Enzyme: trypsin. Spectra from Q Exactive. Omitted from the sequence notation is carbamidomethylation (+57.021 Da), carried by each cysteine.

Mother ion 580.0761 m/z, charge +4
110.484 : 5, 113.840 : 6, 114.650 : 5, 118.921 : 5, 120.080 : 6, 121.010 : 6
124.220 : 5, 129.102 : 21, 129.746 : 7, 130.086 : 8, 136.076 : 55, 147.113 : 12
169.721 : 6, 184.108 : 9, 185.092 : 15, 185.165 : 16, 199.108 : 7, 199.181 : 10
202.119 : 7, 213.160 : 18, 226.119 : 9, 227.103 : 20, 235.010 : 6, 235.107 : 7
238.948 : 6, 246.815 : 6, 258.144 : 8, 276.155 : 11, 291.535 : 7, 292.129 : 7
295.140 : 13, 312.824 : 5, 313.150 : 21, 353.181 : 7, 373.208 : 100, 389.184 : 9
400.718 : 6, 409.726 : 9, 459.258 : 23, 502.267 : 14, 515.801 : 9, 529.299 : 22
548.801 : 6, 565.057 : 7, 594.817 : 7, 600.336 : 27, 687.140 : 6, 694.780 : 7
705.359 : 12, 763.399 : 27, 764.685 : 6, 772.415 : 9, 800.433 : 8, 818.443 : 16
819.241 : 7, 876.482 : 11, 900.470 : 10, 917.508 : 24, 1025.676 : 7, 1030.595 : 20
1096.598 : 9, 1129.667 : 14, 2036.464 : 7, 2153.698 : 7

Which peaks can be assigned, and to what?
129.102 is y1-H2O; 130.086 is y1-NH3; 136.076 is Y immonium; 147.113 is y1; 185.092 is internal PS; 185.165 is internal LV-CO; 199.108 is b4-NH3^2; 213.160 is internal LV; 226.119 is internal PQ; 227.103 is internal PE; 235.107 is internal YA; 258.144 is y2-H2O; 276.155 is y2; 292.129 is internal QY; 295.140 is internal PSQ-H2O; 313.150 is internal PSQ; 353.181 is b6^2; 373.208 is y3; 389.184 is internal PQY; 400.718 is b7-H2O^2; 409.726 is b7^2; 459.258 is b8^2; 502.267 is internal PQYL; 515.801 is b9^2; 529.299 is y5; 594.817 is y11^2; 600.336 is y6; 705.359 is b6; 763.399 is y7; 800.433 is b7-H2O; 818.443 is b7; 876.482 is y8; 917.508 is b8; 1030.595 is b9; 1129.667 is b10

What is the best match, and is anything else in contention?
TSKPQYLVLVPSQLYAGVPEK, 0.99